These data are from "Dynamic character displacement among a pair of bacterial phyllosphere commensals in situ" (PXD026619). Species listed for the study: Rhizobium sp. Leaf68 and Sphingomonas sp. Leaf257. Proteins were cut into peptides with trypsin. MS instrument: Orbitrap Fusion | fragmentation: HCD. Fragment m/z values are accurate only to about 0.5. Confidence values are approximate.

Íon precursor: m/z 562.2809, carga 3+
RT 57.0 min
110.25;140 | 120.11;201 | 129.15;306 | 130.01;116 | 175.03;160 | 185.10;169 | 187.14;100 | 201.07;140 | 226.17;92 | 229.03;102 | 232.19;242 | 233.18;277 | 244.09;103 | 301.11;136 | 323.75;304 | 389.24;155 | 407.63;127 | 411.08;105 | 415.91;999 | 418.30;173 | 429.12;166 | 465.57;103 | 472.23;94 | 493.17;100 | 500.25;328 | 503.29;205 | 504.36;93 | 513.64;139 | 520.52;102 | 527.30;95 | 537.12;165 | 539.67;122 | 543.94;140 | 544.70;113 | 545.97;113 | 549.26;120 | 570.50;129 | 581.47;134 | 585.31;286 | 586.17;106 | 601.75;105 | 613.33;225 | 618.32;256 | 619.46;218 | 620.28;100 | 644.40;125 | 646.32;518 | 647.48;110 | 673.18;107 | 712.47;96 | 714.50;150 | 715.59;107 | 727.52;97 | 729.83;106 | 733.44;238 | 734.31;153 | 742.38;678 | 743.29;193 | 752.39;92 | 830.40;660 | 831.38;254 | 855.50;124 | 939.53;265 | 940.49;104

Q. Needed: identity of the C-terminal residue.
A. Arginine, i.e. R.

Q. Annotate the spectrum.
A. y1 (175.03); y3 (389.24); y4 (503.29); y5 (618.32); y6 (733.44); y7 (830.40); y7(2+) (415.91); b2 (301.11); b3 (429.12); b4 (500.25); b5 (613.33); b6 (742.38); b7 (855.50); y8(2+) or a4 (472.23); y4+i (504.36); b6+i (743.29); y7+i (831.38)

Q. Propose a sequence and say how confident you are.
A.
* HYQALEIPDDNTLR (secure, 99%)